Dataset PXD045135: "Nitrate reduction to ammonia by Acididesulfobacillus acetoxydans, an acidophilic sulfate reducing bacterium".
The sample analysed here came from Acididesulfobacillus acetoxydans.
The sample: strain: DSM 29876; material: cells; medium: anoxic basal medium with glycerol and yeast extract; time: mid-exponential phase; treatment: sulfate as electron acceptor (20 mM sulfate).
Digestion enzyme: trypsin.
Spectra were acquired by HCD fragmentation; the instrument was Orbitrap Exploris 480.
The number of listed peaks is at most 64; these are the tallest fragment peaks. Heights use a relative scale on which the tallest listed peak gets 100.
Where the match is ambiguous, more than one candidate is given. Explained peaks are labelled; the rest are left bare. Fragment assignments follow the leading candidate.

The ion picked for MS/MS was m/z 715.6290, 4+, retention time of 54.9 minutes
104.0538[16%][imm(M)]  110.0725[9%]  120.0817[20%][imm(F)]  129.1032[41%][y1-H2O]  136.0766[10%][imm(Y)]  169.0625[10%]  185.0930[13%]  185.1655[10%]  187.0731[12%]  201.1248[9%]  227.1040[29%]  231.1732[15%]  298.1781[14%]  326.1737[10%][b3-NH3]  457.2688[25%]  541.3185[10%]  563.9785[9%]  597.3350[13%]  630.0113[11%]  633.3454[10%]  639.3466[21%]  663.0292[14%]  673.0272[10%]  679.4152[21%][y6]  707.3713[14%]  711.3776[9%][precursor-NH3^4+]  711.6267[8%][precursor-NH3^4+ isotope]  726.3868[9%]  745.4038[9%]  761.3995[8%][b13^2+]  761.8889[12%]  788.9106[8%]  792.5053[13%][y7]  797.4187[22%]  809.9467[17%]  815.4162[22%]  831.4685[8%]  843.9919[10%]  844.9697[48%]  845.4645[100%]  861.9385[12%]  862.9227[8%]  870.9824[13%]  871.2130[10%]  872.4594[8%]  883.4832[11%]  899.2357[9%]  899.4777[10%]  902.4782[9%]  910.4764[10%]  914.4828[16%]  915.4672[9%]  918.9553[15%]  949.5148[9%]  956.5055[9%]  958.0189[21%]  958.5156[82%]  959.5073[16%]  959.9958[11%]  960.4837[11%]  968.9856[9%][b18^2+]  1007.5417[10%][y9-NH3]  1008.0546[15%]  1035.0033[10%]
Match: KVDEAYNFVRDLAAEGGTMLFVGTKK
P(correct): 60%
Alternative assignments: none
Neutral mass: 2858.487 Da